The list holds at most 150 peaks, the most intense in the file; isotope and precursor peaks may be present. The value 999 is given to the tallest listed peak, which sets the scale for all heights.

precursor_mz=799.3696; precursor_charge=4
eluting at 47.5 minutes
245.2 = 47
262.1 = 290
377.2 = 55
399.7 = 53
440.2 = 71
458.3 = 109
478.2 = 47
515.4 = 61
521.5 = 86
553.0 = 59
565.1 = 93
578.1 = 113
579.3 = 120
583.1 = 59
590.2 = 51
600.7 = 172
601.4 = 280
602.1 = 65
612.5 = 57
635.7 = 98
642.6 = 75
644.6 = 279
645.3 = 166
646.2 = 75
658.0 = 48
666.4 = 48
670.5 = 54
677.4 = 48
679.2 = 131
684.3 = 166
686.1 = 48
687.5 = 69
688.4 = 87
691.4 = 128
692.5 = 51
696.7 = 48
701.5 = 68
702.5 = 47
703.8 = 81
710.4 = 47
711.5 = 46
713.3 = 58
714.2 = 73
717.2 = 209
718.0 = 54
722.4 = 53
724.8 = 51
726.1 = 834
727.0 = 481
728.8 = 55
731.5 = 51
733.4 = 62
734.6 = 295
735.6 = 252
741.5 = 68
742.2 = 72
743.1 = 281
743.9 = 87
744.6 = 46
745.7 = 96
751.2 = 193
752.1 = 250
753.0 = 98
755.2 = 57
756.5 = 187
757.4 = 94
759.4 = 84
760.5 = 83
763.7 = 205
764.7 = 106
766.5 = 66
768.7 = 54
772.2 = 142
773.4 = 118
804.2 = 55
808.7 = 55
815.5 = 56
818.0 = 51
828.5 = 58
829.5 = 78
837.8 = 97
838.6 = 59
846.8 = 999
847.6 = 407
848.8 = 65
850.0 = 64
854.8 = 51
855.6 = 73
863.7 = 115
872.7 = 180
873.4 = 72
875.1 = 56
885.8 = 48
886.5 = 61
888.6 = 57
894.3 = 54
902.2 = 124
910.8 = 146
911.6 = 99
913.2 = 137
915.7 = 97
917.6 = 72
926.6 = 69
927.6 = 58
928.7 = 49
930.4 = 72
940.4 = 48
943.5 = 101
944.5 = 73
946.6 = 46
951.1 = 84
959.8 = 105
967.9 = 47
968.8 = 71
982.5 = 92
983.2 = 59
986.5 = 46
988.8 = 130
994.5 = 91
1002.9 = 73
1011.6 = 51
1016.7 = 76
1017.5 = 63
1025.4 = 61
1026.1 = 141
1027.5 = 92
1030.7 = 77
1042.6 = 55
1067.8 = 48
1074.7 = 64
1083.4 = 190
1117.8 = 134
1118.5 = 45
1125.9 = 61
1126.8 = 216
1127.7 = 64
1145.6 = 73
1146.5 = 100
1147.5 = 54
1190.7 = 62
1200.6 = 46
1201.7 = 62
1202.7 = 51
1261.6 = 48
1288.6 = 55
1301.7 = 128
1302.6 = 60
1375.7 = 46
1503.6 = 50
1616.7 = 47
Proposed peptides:
  SKLENENQSDNN[+0.9840]QIQYSPSTHSLTTN[+0.9840]SR - 0.20
  SKLENENQSDNN[+0.9840]QIQ[+0.9840]YSPSTHSLTTNSR - 0.10
  SKLENENQSDN[+0.9840]NQIQYSPSTHSLTTN[+0.9840]SR - 0.10
  SKLENENQSDNNQIQ[+0.9840]YSPSTHSLTTN[+0.9840]SR - 0.05
Positional isomers that this scan does not fully resolve.
Measured neutral mass: 3193.449 Da
Peak identities, taking the likeliest candidate: 262.1: y2, 377.2: y3, 440.2: b4-H2O, 458.3: b4, 478.2: y4, 565.1: y15+++, 579.3: y5, 601.4: y11++, 684.3: b6-NH3 or y18+++, 726.1: y13++, 752.1: b13++, 815.5: b7, 846.8: y15++, 872.7: b15++, 910.8: y16++, 913.2: y24+++, 943.5: b8, 944.5: b8 isotope, 1083.4: y19++, 1126.8: y20++, 1145.6: b10, 1190.7: y21++, 1288.6: y12

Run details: Species listed for the study: Mesomycoplasma hyopneumoniae 232 and Mycoplasma feriruminatoris. Sample conditions: strain: 232; material: cells; medium: Hayflick medium without glucose with 0.5% sodium pyruvate; time: 48 h growth. Digestion was done with trypsin. Spectra from LTQ Orbitrap Velos, fragmentation method CID. Fragment m/z values are accurate only to about 0.5.